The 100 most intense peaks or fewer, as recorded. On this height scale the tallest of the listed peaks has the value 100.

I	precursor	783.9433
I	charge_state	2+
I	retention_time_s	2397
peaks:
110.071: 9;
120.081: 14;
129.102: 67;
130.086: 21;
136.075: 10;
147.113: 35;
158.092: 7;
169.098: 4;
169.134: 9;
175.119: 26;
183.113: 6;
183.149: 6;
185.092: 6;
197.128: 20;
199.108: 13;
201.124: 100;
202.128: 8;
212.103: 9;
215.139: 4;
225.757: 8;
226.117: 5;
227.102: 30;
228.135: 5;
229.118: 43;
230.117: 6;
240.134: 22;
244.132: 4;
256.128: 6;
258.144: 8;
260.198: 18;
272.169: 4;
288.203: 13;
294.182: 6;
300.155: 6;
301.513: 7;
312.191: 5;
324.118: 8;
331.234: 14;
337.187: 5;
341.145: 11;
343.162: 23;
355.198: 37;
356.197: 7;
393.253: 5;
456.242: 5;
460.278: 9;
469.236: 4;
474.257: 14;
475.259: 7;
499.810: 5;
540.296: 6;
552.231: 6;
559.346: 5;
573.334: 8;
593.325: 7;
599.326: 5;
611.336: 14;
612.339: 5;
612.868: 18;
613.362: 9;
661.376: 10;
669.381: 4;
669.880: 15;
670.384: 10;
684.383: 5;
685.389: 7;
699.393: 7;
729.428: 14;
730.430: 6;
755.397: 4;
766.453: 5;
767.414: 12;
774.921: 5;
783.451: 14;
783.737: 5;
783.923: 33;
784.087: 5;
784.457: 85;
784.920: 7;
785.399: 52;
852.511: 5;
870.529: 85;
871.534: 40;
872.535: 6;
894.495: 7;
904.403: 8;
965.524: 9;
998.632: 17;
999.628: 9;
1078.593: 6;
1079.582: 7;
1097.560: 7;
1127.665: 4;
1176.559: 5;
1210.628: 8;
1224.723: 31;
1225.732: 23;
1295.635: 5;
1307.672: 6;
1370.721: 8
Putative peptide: DINPEKPITVEAIK (high)
Modifications: none
Elemental formula: C70H119N17O23
Theoretical neutral mass: 1565.8665 Da
Bond coverage: 10 of 13
Protein match: Fumarate reductase iron-sulfur subunit (OGH68_22580, A0ABY6IAD2)
Position in protein: 98-111
Precursor neutral mass: 1565.872 Da
Annotated peaks: 129.102: y1-H2O; 130.086: y1-NH3; 147.113: y1; 197.128: IT-H2O internal; 199.108: PE-CO internal; 201.124: a2; 202.128: a2+i; 212.103: NP internal; 215.139: IT internal; 227.102: PE internal; 228.135: IN internal; 229.118: b2; 240.134: EK-H2O internal; 258.144: EK internal; 260.198: y2; 294.182: PIT-H2O internal; 300.155: VEA internal; 312.191: PIT internal; 331.234: y3; 337.187: PEK-H2O internal; 341.145: NPE internal; 343.162: b3; 355.198: PEK internal; 460.278: y4; 499.810: y9^2; 552.231: b5-NH3; 559.346: y5; 611.336: PITVEA internal; 612.339: PITVEA internal+i; 612.868: y11^2; 661.376: y12-NH3^2; 669.880: y12^2; 670.384: y12^2+i; 852.511: y8-H2O; 870.529: y8; 871.534: y8+i; 872.535: y8+2i; 998.632: y9; 999.628: y9+i; 1127.665: y10; 1224.723: y11; 1225.732: y11+i; 1307.672: b12

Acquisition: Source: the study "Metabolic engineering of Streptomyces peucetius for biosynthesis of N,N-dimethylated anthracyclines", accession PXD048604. The analysed material came from Streptomyces peucetius subsp. caesius. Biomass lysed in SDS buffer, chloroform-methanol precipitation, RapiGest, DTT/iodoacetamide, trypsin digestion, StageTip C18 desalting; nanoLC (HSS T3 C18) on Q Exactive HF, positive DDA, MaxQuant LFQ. The digesting enzyme was trypsin. Spectra were acquired by HCD fragmentation; the instrument was Q Exactive HF.